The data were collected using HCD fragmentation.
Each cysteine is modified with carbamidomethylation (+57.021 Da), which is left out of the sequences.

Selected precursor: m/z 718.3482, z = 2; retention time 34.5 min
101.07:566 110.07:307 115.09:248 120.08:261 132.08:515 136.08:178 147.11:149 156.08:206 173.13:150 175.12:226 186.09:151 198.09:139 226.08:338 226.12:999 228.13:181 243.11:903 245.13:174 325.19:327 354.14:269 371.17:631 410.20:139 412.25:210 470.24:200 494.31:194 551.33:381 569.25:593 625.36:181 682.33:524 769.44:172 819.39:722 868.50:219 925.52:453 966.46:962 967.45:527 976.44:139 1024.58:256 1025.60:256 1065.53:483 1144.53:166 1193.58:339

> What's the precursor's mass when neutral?
Neutral mass = 2 × (m/z − 1.00728) = 1434.682 Da.

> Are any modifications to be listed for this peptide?
Nope.

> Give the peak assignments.
m/z 175.12: y1
m/z 569.25: y4
m/z 682.33: y5
m/z 819.39: y6
m/z 410.20: y6++
m/z 966.46: y7
m/z 1065.53: y8
m/z 1193.58: y9
m/z 243.11: b2
m/z 371.17: b3
m/z 470.24: b4
m/z 226.08: b2-NH3
m/z 354.14: b3-NH3
m/z 228.13: int. QV
m/z 101.07: Imm-Q
m/z 110.07: Imm-H
m/z 120.08: Imm-F

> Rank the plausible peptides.
NQQVFHISCFR
Match confidence: secure

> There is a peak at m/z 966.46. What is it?
That's y7 at m/z 966.46, in other words the last 7 residues (FHISCFR), charge 1+.

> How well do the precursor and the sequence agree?
Calculation gives m/z 718.3486, hence an error of -0.6 ppm.